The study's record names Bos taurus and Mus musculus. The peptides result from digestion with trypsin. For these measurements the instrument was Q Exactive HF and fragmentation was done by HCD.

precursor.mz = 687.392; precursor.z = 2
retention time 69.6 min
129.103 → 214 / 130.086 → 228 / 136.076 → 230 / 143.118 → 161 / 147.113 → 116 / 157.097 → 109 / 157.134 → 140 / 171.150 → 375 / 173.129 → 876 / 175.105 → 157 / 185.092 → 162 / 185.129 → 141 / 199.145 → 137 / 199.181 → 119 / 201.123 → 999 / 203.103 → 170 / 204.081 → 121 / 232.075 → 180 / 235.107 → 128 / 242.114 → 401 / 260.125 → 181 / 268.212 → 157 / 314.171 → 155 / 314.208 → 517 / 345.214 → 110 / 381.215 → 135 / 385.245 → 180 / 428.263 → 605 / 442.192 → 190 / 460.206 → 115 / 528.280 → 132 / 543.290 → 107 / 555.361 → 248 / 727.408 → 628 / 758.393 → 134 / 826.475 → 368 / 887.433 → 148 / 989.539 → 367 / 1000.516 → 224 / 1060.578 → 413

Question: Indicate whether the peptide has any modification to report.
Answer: Yes. To report: a heavy SILAC label on K13.

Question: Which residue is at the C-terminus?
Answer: K = lysine.

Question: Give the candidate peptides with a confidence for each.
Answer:
#1 SLIAYVGDSTVLK(+8.01), secure

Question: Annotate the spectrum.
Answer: {"internal VG-CO": 129.103, "imm Y": 136.076, "internal VG": 157.097, "internal IA-CO": 157.134, "a2": 173.129, "internal IA": 185.129, "b2": 201.123, "internal AY": 235.107, "y2": 268.212, "b3": 314.208, "b4": 385.245, "y5": 555.361, "y7": 727.408, "y8": 826.475, "y9": 989.539, "y10": 1060.578}

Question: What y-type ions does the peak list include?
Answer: y2, y5, y7, y8, y9 and y10.